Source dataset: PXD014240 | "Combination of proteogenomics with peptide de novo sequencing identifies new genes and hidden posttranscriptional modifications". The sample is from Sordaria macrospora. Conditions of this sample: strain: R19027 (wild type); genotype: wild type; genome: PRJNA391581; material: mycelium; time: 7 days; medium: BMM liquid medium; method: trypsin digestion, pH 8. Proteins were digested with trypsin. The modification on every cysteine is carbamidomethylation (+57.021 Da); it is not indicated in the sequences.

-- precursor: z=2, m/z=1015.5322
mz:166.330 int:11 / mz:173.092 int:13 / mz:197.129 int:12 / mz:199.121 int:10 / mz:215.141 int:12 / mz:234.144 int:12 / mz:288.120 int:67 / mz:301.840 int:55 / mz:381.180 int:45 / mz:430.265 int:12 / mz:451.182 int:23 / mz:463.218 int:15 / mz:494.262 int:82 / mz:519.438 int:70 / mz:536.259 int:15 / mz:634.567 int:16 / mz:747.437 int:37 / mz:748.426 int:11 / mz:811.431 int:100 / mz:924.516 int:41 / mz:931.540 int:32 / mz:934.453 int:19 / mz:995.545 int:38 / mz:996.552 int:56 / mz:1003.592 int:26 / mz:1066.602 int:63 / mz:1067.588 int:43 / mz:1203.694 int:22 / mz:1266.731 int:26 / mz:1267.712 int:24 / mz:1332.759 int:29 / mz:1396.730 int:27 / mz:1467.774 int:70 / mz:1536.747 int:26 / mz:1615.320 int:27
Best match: TADYLAESLAALGFIIM[Oxidation]SK 99%
Monoisotopic mass: 2029.0442 Da
Share of listed intensity explained: 48%
Bonds covered: 11 of 18
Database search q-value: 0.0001
Protein: Glutamate decarboxylase (SMACR_12755, A0A8S8ZNC3)
Residues: 374-392
Neutral mass: 2029.050 Da
Peak identities: 173.092 b2, 234.144 y2, 288.120 b3, 381.180 y3, 430.265 y4-CH4SO, 451.182 b4, 463.218 int(ADYL), 494.262 y4, 747.437 y7-CH4SO, 811.431 y7, 924.516 y8, 995.545 y9, 1066.602 y10, 1266.731 y12